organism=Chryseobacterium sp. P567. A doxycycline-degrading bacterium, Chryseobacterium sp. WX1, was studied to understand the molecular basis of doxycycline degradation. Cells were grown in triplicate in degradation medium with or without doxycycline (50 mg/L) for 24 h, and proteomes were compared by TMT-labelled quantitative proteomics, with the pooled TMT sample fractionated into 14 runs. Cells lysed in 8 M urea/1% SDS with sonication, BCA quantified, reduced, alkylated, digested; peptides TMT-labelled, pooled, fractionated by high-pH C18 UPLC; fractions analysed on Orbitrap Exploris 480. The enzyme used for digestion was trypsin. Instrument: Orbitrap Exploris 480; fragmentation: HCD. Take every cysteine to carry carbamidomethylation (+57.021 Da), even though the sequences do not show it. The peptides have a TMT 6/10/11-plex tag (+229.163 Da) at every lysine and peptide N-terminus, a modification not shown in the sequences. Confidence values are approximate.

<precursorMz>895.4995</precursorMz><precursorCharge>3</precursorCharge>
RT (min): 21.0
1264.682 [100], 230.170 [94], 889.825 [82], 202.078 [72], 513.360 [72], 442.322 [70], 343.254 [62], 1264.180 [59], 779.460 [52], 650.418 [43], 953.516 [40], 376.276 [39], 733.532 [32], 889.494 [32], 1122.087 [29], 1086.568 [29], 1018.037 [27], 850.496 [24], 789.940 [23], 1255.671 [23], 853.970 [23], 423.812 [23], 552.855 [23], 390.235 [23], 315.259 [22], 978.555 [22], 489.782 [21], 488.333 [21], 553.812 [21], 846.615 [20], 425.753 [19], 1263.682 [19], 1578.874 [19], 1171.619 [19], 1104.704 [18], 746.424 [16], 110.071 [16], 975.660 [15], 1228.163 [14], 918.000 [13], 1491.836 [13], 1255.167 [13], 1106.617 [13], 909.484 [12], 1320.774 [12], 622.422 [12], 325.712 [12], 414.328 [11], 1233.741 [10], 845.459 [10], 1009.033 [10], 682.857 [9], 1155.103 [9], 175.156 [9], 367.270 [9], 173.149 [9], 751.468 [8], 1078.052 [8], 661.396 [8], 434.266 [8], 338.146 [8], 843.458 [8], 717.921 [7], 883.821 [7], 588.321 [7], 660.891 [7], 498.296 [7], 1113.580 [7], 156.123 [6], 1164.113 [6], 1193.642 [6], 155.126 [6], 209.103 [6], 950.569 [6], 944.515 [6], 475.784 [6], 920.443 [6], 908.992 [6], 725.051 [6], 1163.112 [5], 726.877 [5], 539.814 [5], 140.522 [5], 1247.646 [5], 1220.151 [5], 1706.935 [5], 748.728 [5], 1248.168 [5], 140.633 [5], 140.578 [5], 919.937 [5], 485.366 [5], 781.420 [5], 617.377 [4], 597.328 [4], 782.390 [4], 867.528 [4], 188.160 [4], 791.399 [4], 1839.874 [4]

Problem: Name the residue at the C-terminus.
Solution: Residue: lysine (K).

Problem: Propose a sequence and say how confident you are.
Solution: {"LVAHEAQQSGNSEEEIKK": "very high, 99%"}

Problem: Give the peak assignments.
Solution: y_1 at 376.28 | y_2 at 733.53 | y_2^2 at 367.27 | y_3 at 846.62 | y_3^2 at 423.81 | y_4 at 975.66 | y_4^2 at 488.33 | y_5 at 1104.70 | y_5^2 at 552.86 | y_6 at 1233.74 | y_6^2 at 617.38 | y_7 at 1320.77 | y_7^2 at 660.89 | y_9 at 1491.84 | y_9^2 at 746.42 | y_10 at 1578.87 | y_10^2 at 789.94 | y_11 at 1706.94 | y_11^2 at 853.97 | y_12^2 at 918.00 | y_13^2 at 953.52 | y_14^2 at 1018.04 | y_15^2 at 1086.57 | y_16^2 at 1122.09 | y_17^2 at 1171.62 | b_1 at 343.25 | b_2 at 442.32 | b_3 at 513.36 | b_4 at 650.42 | b_4^2 at 325.71 | b_5 at 779.46 | b_5^2 at 390.24 | b_6 at 850.50 | b_6^2 at 425.75 | b_7 at 978.56 | b_7^2 at 489.78 | b_8 at 1106.62 | b_8^2 at 553.81 | b_9 at 1193.64 | b_9^2 at 597.33 | b_11^2 at 682.86 | b_15^2 at 919.94 | b_17^2 at 1155.10 | y_10-17^2 at 781.42 | y_11-17^2 at 845.46 | y_12-18^2 at 908.99 | y_12-17^2 at 909.48 | y_13-18^2 at 944.52 | y_14-18^2 at 1009.03 | y_15-17^2 at 1078.05 | y_16-17^2 at 1113.58 | y_17-17^2 at 1163.11 | b_9-18^2 at 588.32 | b_13-17^2 at 782.39 | a_1 at 315.26 | a_2 at 414.33 | a_3 at 485.37 | a_4 at 622.42 | a_5 at 751.47 | precursor-18^3 at 889.49 | precursor-17^3 at 889.83 | int. AH at 209.10 | int. AHE at 338.15 | imm. H at 110.07 | tag ion at 230.17 | y_7^2 M+1 at 661.40 | b_15^2 M+1 at 920.44

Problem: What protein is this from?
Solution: SDR family oxidoreductase (EU348_11450, A0A411DN09, Chryseobacterium indologenes), residues 198 to 215.

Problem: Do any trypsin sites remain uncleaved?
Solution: 1 (after K17).

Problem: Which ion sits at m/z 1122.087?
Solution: That's y_16^2 at m/z 1122.087, in other words the last 16 residues (AHEAQQSGNSEEEIKK), charge 2+.

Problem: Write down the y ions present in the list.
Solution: y1, y2, y3, y4, y5, y6, y7, y9, y10, y11, y12, y13, y14, y15, y16 and y17.